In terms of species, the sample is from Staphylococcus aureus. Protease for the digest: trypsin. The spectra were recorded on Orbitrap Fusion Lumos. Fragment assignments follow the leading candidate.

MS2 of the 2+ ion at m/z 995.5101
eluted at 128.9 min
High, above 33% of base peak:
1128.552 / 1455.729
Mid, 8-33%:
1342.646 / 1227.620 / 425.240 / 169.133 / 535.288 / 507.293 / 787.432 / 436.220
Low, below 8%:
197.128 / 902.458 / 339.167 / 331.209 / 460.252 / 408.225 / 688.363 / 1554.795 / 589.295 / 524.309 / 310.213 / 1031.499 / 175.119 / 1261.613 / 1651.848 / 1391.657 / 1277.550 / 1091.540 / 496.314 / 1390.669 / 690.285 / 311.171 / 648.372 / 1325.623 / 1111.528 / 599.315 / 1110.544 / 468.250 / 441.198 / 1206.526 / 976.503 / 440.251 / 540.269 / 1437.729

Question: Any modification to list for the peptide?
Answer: Modified: yes (cyclisation to pyroglutamate on the N-terminus).

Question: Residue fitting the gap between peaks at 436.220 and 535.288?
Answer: Difference 99.068, in line with valine (V) (residue mass 99.068).

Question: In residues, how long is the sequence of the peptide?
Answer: 18 residues.

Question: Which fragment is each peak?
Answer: 175.119: y1, 331.209: y3, 460.252: y4, 589.295: y5, 688.363: y6, 787.432: y7, 902.458: y8, 1031.499: y9, 1128.552: y10, 1227.620: y11, 1342.646: y12, 1455.729: y13, 1554.795: y14, 1651.848: y15, 339.167: b3, 436.220: b4, 535.288: b5, 648.372: b6, 1110.544: y10-H2O, 1111.528: y10-NH3, 1325.623: y12-NH3, 1437.729: y13-H2O, 311.171: a3, 408.225: a4, 507.293: a5, 169.133: int(PV-CO), 197.128: int(PV), 310.213: int(LPV), 425.240: int(PVLD), 441.198: int(DVPE), 524.309: int(PVLDV), 540.269: int(PEDVV)

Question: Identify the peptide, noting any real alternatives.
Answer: [Gln->pyro-Glu]-QNLPVLDVPEDVVEEGVR, very high, 99%

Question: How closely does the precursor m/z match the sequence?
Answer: With a calculated m/z of 995.5100, the error comes to +0.1 ppm.